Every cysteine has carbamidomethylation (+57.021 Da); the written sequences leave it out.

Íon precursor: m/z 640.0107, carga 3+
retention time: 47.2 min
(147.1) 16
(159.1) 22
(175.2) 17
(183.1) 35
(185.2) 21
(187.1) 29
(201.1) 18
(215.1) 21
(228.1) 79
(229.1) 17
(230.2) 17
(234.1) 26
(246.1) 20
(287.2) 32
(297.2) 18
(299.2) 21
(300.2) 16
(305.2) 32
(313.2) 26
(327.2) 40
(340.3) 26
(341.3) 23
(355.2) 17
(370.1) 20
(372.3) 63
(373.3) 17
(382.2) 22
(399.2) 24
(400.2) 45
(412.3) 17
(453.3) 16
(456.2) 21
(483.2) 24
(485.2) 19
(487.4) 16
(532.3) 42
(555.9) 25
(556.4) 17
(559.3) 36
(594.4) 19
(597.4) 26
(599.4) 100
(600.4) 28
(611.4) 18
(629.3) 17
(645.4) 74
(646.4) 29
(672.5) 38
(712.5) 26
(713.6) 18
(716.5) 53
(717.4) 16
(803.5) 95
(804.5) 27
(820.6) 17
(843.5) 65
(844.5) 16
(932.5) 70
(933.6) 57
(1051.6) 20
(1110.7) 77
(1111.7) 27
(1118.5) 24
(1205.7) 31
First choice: GGDGIITVSSVESALNIASK (99%)
Modified residues: none
Formula: C81H140N22O31
Bond coverage: 12 of 19
Organism: Nitrosopumilus maritimus
Precursor neutral mass: 1917.010 Da
Fragment matches:
(147.1) 16 (y1)
(159.1) 22 (?)
(175.2) 17 (?)
(183.1) 35 (?)
(185.2) 21 (?)
(187.1) 29 (?)
(201.1) 18 (?)
(215.1) 21 (?)
(228.1) 79 (?)
(229.1) 17 (?)
(230.2) 17 (?)
(234.1) 26 (y2)
(246.1) 20 (?)
(287.2) 32 (b4)
(297.2) 18 (?)
(299.2) 21 (?)
(300.2) 16 (?)
(305.2) 32 (y3)
(313.2) 26 (?)
(327.2) 40 (?)
(340.3) 26 (?)
(341.3) 23 (?)
(355.2) 17 (?)
(370.1) 20 (?)
(372.3) 63 (a5)
(373.3) 17 (?)
(382.2) 22 (b5-H2O)
(399.2) 24 (?)
(400.2) 45 (b5)
(412.3) 17 (?)
(453.3) 16 (?)
(456.2) 21 (?)
(483.2) 24 (?)
(485.2) 19 (?)
(487.4) 16 (?)
(532.3) 42 (y5)
(555.9) 25 (?)
(556.4) 17 (?)
(559.3) 36 (?)
(594.4) 19 (y12-H2O^2+)
(597.4) 26 (?)
(599.4) 100 (?)
(600.4) 28 (?)
(611.4) 18 (?)
(629.3) 17 (?)
(645.4) 74 (y6)
(646.4) 29 (y6 13C)
(672.5) 38 (?)
(712.5) 26 (?)
(713.6) 18 (?)
(716.5) 53 (y7)
(717.4) 16 (y7 13C)
(803.5) 95 (y8)
(804.5) 27 (y8 13C)
(820.6) 17 (?)
(843.5) 65 (?)
(844.5) 16 (?)
(932.5) 70 (y9)
(933.6) 57 (?)
(1051.6) 20 (?)
(1110.7) 77 (?)
(1111.7) 27 (?)
(1118.5) 24 (y11)
(1205.7) 31 (y12)

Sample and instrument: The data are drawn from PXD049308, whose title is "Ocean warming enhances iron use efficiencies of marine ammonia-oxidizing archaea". The sample was sourced from Nitrosopumilus maritimus SCM1. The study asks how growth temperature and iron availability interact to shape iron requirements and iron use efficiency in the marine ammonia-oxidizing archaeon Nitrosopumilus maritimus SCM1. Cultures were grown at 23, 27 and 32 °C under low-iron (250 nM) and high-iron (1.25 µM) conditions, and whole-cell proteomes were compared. Experimental condition: strain: SCM1; material: whole cells; medium: trace metal clean medium with 1 mM ammonia. Protein digestion was performed with trypsin. MS/MS acquired on Orbitrap Fusion. Fragment tolerance: 0.5 m/z.